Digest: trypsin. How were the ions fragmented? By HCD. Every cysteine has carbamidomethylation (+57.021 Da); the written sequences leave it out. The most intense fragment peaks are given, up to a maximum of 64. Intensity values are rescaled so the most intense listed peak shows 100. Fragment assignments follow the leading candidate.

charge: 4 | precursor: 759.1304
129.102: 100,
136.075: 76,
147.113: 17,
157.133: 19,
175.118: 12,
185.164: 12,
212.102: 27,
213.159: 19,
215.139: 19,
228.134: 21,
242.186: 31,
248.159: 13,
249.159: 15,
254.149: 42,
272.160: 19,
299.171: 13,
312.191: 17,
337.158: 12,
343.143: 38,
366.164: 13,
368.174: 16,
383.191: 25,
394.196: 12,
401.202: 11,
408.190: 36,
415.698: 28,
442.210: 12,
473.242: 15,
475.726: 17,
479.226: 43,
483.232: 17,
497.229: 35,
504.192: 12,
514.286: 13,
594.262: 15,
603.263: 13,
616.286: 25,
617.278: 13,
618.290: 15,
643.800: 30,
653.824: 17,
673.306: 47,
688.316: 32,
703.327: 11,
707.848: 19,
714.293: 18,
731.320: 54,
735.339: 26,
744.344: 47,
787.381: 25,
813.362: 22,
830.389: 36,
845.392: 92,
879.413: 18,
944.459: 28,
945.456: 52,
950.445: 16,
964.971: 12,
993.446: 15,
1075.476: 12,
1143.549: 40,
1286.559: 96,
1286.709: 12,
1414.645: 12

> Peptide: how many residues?
It has 27 residues.

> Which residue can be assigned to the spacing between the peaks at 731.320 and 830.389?
The gap is 99.069, which matches valine (V), residue mass 99.068.

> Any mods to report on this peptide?
Modified: yes (carbamylation on the N-terminus).

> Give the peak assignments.
147.113 -> y1; 248.159 -> y2; 408.190 -> y3; 479.226 -> y4; 616.286 -> y5; 673.306 -> y6; 337.158 -> y6^2+; 744.344 -> y7; 845.392 -> y8; 944.459 -> y9; 643.800 -> y12^2+; 707.848 -> y13^2+; 228.134 -> b2; 594.262 -> b5; 731.320 -> b6; 366.164 -> b6^2+; 830.389 -> b7; 415.698 -> b7^2+; 993.446 -> b8; 497.229 -> b8^2+; 618.290 -> b10^2+; 129.102 -> y1-H2O; 714.293 -> b6-NH3; 813.362 -> b7-NH3; 688.316 -> b12-H2O^2+; 703.327 -> a6; 212.102 -> int. PN; 215.139 -> int. TL; 242.186 -> int. LK; 254.149 -> int. GTL-H2O; 272.160 -> int. GTL; 343.143 -> int. PNM; 401.202 -> int. LEGT; 442.210 -> int. PNMV; 504.192 -> int. NDHH; 136.075 -> Y immonium

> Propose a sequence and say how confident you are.
1. (+43.01)-ALNDHHVYLEGTLLKPNMVTAGHACTK, probability 0.99

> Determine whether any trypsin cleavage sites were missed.
There are none.

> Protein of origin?
Fructose-bisphosphate aldolase B (ALDOB, P05062), residues 216 to 242.

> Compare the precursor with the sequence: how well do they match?
Computed m/z 759.1313, giving -1.2 ppm error.